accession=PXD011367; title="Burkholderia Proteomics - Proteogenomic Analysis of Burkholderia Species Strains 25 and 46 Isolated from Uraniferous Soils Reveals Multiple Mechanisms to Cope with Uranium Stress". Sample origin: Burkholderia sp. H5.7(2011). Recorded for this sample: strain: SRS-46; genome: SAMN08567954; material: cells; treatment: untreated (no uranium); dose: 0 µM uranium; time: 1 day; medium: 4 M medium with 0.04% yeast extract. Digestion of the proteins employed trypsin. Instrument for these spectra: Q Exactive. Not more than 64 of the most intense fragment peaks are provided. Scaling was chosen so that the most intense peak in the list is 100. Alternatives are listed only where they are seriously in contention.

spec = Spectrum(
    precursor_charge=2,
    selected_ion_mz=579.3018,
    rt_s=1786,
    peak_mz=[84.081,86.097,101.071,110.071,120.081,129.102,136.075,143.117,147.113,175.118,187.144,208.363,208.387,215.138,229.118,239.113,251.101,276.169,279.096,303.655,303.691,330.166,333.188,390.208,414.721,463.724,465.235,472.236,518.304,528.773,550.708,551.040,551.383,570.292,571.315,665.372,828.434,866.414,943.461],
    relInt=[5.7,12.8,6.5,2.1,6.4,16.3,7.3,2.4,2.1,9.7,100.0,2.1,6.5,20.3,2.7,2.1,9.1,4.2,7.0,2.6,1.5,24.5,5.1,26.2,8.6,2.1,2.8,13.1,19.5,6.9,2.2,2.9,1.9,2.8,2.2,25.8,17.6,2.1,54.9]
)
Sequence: TIDYFKGTGR, near certain
Formula: C52H80N14O16
Calculated monoisotopic mass: 1156.5877 Da
Precursor mass error: +1.2 ppm
Share of listed intensity explained: 87%
Backbone bonds with an ion: 8 of 9
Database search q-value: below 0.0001
Residues whose order the peaks leave open: T8-G9
Assigned peaks: immonium K-NH3 84.081 | immonium L/I 86.097 | immonium F 120.081 | immonium Y 136.075 | y1 175.118 | a2 187.144 | b2 215.138 | int ID 229.118 | int DY-CO 251.101 | int FK 276.169 | int DY 279.096 | b3 330.166 | y3 333.188 | y4 390.208 | y7++ 414.721 | y8-NH3++ 463.724 | y8++ 472.236 | y5 518.304 | y9++ 528.773 | prec-H2O++ 570.292 | y6 665.372 | y7 828.434 | y8 943.461